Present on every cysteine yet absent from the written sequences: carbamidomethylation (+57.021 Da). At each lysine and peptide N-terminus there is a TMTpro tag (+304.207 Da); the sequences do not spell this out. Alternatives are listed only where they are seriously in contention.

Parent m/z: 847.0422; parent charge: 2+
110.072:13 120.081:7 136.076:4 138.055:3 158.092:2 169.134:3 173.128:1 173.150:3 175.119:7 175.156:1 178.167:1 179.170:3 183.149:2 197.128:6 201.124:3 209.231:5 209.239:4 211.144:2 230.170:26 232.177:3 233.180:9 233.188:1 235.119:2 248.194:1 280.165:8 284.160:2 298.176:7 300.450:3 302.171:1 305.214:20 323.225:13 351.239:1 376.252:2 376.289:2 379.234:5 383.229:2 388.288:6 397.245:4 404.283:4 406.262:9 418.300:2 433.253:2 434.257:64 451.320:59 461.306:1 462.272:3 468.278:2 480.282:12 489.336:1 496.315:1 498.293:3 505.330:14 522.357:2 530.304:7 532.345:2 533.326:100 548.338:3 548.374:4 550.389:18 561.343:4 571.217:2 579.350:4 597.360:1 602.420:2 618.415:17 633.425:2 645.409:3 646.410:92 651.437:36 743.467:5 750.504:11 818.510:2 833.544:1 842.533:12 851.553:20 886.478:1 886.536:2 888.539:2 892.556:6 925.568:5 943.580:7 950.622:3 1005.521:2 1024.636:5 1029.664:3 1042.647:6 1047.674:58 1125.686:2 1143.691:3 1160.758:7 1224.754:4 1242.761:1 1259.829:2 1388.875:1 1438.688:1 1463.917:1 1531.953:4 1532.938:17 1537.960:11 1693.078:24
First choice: EVIPVTVTVK
Reliability: 99%
Modified residues: only the fixed ones | Elemental formula: C66[13C]14H139N13[15N]4O21 | Theoretical neutral mass: 1692.0683 Da | Species: Homo sapiens | Precursor neutral mass: 1692.070 Da | Termini: one end was not made by the enzyme
Annotated peaks: {"451.320": "y(1)", "550.389": "y(2)", "651.437": "y(3)", "750.504": "y(4)", "851.553": "y(5)", "950.622": "y(6)", "1047.674": "y(7)", "1160.758": "y(8)", "1259.829": "y(9)", "434.257": "b(1)", "533.326": "b(2)", "646.410": "b(3)", "743.467": "b(4)", "842.533": "b(5)", "943.580": "b(6)", "1042.647": "b(7)", "1143.691": "b(8)", "1242.761": "b(9)", "633.425": "y(3)-H2O", "833.544": "y(5)-H2O", "1029.664": "y(7)-H2O", "925.568": "b(6)-H2O", "1024.636": "b(7)-H2O", "1125.686": "b(8)-H2O", "1224.754": "b(9)-H2O", "406.262": "a(1)", "505.330": "a(2)", "618.415": "a(3)", "1693.078": "precursor", "169.134": "int(PV-CO)", "173.128": "int(VT-CO)", "183.149": "int(IP-CO)", "197.128": "int(PV)", "201.124": "int(VT)", "211.144": "int(IP)", "280.165": "int(PVT-H2O)", "284.160": "int(TVT-H2O)", "298.176": "int(PVT)", "302.171": "int(TVT)", "397.245": "int(PVTV)", "498.293": "int(PVTVT)", "597.360": "int(PVTVTV)", "305.214": "cleaved tag"}

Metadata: Origin (species): Homo sapiens. Proteolysis: trypsin. Spectra from Q Exactive HF-X. Fragments with a clear isotope pattern were recalculated as singly charged ions.